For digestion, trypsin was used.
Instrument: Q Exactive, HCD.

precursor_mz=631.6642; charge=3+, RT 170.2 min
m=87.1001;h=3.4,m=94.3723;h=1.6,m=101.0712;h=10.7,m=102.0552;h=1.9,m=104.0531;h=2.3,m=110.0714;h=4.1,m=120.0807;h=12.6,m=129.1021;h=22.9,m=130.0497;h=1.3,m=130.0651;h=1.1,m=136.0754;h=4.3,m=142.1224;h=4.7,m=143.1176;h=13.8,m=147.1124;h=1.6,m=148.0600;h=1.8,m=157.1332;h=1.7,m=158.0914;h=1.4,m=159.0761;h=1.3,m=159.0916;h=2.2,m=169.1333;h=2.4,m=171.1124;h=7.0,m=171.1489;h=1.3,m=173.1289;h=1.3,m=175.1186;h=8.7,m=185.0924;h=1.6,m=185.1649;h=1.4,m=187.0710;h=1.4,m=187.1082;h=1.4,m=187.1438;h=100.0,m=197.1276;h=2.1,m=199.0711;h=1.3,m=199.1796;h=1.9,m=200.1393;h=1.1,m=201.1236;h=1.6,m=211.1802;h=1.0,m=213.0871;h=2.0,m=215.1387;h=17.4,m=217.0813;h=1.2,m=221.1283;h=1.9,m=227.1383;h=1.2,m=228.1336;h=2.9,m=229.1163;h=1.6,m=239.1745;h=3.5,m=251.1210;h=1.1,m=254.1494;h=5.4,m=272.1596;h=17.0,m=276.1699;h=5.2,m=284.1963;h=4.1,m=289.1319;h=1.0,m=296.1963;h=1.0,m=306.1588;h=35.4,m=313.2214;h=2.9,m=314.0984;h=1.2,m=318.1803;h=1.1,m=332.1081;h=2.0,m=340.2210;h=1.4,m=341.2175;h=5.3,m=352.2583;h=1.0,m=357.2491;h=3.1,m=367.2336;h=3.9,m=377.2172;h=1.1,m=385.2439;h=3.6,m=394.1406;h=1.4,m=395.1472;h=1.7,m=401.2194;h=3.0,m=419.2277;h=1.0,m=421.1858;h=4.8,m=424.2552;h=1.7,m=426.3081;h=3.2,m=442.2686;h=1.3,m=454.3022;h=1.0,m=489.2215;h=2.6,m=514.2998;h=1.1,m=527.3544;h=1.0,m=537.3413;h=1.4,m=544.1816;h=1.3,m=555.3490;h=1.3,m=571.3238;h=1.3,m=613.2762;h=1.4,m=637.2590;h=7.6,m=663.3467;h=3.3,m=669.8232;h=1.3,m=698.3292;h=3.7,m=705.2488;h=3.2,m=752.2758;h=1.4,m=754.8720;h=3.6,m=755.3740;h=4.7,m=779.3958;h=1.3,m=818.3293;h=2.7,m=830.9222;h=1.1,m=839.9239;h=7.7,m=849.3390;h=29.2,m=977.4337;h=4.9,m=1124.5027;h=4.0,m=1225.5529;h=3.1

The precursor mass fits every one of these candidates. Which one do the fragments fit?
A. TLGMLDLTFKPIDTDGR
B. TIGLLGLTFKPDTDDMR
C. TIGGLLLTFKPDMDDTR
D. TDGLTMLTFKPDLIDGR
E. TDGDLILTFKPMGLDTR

Answer: B

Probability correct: 0.99
Peak identities: imm. M 104.0531 | imm. F 120.0807 | IG-CO internal 143.1176 | y1-NH3 158.0914 | IG internal 171.1124 | y1 175.1186 | PD-CO internal 185.0924 | a2 187.1438 | b2-H2O 197.1276 | DT-H2O internal 199.0711 | PD internal 213.0871 | b2 215.1387 | DT internal 217.0813 | b3-H2O 254.1494 | b3 272.1596 | FK internal 276.1699 | IGL internal 284.1963 | y2-NH3 289.1319 | y2 306.1588 | DTD-H2O internal 314.0984 | DTD internal 332.1081 | GLLG internal 341.2175 | a4 357.2491 | b4-H2O 367.2336 | TFK internal 377.2172 | b4 385.2439 | GLTF internal 419.2277 | y3 421.1858 | y8++ 489.2215 | a6 527.3544 | b6-H2O 537.3413 | b6 555.3490 | y10++ 613.2762 | y5 637.2590 | y11++ 669.8232 | y12++ 698.3292 | y13++ 754.8720 | y13++ M+1 755.3740 | y15-H2O++ 830.9222 | y15++ 839.9239 | y7 849.3390 | y8 977.4337 | y9 1124.5027 | y10 1225.5529